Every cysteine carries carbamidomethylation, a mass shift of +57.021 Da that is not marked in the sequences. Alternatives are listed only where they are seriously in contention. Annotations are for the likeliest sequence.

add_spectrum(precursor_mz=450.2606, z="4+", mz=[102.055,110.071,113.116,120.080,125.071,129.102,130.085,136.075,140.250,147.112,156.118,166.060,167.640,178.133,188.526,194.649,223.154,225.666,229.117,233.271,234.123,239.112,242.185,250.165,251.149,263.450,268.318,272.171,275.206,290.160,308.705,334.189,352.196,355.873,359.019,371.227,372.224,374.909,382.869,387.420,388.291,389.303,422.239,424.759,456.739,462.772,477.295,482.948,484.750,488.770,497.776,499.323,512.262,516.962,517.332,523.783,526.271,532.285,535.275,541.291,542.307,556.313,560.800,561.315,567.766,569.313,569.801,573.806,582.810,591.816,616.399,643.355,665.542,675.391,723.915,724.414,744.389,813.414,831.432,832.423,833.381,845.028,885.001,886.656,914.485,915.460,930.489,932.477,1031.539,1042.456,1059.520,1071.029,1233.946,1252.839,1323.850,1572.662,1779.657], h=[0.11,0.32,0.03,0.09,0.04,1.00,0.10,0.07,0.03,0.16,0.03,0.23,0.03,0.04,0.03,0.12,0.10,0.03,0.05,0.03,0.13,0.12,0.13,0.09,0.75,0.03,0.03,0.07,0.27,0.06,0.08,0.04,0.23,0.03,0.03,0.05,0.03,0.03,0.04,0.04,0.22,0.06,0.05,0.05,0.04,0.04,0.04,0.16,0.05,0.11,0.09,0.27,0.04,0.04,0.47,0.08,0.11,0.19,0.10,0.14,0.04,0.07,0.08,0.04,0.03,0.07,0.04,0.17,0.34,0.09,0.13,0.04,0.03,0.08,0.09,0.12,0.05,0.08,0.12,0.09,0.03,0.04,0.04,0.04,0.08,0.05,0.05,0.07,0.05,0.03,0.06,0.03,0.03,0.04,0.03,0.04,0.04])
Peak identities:
- 102.055: immonium E
- 110.071: immonium H
- 120.080: immonium F
- 129.102: y1-H2O
- 130.085: y1-NH3
- 147.112: y1
- 194.649: y3²⁺
- 223.154: a2
- 229.117: internal VE
- 239.112: internal HT
- 242.185: internal LK
- 250.165: y4-H2O²⁺
- 251.149: b2
- 275.206: y2
- 308.705: y5²⁺
- 334.189: b3-H2O
- 352.196: b3
- 371.227: internal ELK
- 388.291: y3
- 482.948: y12³⁺
- 488.770: b8-H2O²⁺
- 497.776: b8²⁺
- 499.323: y4-H2O
- 517.332: y4
- 532.285: b9-H2O²⁺
- 541.291: b9²⁺
- 582.810: b10-H2O²⁺
- 591.816: b10²⁺
- 616.399: y5
- 643.355: internal PLRFE
- 675.391: y11²⁺
- 723.915: y12²⁺
- 724.414: y12²⁺ 13C
Hits: {"LHTPLRFESTVELKK": 0.99}
Modifications: none
Elemental formula: C82H136N22O23
Monoisotopic mass: 1797.0149 Da
Explained intensity: 65%
Cleavages seen: 10 of 14
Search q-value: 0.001

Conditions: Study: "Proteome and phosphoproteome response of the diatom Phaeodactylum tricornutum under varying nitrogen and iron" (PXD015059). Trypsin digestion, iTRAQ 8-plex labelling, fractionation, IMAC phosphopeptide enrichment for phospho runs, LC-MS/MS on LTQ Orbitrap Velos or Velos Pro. The digesting enzyme was trypsin. Measured on LTQ Orbitrap Velos.